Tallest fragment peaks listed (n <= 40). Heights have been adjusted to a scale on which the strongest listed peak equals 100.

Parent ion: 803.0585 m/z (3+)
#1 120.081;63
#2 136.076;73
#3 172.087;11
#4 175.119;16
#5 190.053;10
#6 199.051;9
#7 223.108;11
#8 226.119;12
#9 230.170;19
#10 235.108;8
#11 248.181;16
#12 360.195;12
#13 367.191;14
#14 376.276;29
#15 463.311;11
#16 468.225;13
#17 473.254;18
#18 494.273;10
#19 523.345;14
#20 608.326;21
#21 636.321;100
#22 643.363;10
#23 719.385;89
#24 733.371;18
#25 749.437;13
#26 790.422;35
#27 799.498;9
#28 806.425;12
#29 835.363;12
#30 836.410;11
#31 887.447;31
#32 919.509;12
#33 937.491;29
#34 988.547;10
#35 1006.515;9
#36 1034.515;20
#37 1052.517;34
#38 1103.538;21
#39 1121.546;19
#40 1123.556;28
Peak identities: y1+ +R (175.119) | y4+ +FTA (494.273) | y6+ +PQ (719.385) | y6++ (360.195) | y7+ +A (790.422) | y8+ +F (937.491) | y9+ +D (1052.517) | y10+ +A (1123.556) | b2+ +[+229.1629]-EN (473.254) | b3+ +Y (636.321) | b4+ +P (733.371) | b6+ +PG (887.447) | b7+ +F (1034.515) | b8+ +S (1121.546) | b8-H2O+ (1103.538) | a3+ (608.326) | a7+ (1006.515) | internal PQ (226.119) | internal FS (235.108) | immonium F (120.081) | immonium Y (136.076) | whole tag (230.170)
Likeliest peptide: [+229.1629]-ENYPPGFSYADFAPQFTAR
Conf.: high
Calculated monoisotopic mass: 2406.1484 Da; Precursor mass error: +2.2 ppm; Share of listed intensity explained: 75%; Protein: Tissue alpha-L-fucosidase (Fuca1, P17164); Species: Rattus norvegicus; Neutral mass: 2406.154 Da; Order not fixed by the main ion series: E1-N2, P5-G6, P14-Q15, F16-A18

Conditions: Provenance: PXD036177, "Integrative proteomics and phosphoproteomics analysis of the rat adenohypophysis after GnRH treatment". Taxon: Rattus norvegicus. Experimental condition: material: adenohypophysis; multiplexed conditions: negative control and GnRH (gonadorelin) treated. The protease used was trypsin. Acquisition details: instrument Q Exactive HF, fragmentation HCD.